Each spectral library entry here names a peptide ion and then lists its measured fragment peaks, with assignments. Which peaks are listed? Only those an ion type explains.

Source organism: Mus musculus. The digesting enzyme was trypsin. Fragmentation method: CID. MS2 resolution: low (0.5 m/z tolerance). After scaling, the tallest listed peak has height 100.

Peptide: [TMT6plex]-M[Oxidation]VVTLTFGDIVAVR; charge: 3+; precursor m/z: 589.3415
274.20|25 [y2],
345.24|33 [y3],
438.81|15 [y8 2+],
444.21|42 [y4],
476.14|28 [b2],
489.28|23 [y9 2+],
510.32|98 [b7-H2O 2+],
519.45|17 [b7 2+],
547.71|34 [b8 2+],
575.43|31 [b3],
596.41|11 [y11 2+ or b9-H2O 2+],
605.34|23 [b9 2+],
661.88|85 [b10 2+],
672.20|15 [y6],
711.36|86 [b11 2+],
747.01|100 [b12 2+],
789.30|12 [b5],
796.38|57 [b13 2+],
876.43|22 [y8]
Assignment confidence: firm, 99%

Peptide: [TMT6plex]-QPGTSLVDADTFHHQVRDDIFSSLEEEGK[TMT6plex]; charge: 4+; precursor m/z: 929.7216
376.28|8 [y1],
433.23|24 [y2],
562.18|26 [y3],
691.21|35 [y4],
692.29|9 [y4 isotope],
745.48|26 [b18 3+],
783.76|48 [b19 3+],
800.10|13 [b13 2+],
820.19|36 [y5],
835.15|15 [y19 3+],
877.16|78 [y13 2+],
897.14|20 [y21 3+],
899.54|24 [b22 3+],
966.37|30 [b24 3+],
982.19|11 [b16 2+ or y15-H2O 2+],
1009.45|97 [b8-H2O or b25 3+],
1050.41|7 [y16-H2O 2+],
1052.28|81 [b26 3+],
1060.05|18 [b17 2+],
1089.33|12 [y8-H2O or b27-H2O 3+],
1095.39|100 [b27 3+],
1120.32|27 [y28 3+],
1128.08|15 [y17 2+],
1231.94|6 [b20 2+],
1305.35|8 [b21 2+]
Assignment confidence: firm, 99%

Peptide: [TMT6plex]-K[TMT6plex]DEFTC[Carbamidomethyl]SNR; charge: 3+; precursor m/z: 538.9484
294.33|5 [b1 2+],
351.71|100 [b2 2+],
376.17|10 [y3],
416.24|18 [b3 2+],
489.76|16 [b4 2+],
533.06|96 [p-H2O 3+],
637.27|7 [y5],
663.74|15 [b7 2+],
720.67|48 [b8 2+],
913.23|27 [y7],
914.19|4 [y7 isotope]
Assignment confidence: firm, 98%

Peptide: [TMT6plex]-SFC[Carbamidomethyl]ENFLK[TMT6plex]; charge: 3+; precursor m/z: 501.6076
376.14|100 [y1],
434.29|26 [b5 2+],
436.25|4 [a2],
489.19|80 [y2],
490.30|15 [y2 isotope],
495.77|23 [p-H2O 3+],
507.66|94 [b6 2+],
555.66|28 [b7-H2O 2+ or b7-NH3 2+],
564.17|100 [b7 2+],
867.30|23 [b5]
Assignment confidence: firm, 98%